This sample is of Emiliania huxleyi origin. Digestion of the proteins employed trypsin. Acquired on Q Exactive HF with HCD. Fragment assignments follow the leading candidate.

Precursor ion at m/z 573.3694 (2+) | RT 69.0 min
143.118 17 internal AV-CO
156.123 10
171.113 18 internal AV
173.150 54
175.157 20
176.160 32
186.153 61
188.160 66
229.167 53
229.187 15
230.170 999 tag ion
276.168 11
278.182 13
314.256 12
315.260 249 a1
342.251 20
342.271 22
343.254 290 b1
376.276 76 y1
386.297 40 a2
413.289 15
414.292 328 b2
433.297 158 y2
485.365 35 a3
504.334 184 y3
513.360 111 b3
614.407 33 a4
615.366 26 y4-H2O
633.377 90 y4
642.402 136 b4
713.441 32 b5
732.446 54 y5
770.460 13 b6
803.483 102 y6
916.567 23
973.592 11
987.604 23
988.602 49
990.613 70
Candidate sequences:
1. [TMT6plex]-IAVEAGK[TMT6plex] (0.99)
PTMs: a TMT 6/10/11-plex tag on the N-terminus and a TMT 6/10/11-plex tag on K7; Formula: C46[13C]8H94N10[15N]2O14; Calculated monoisotopic mass: 1144.7222 Da; Share of listed intensity explained: 84%; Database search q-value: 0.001; Residues whose order the peaks leave open: none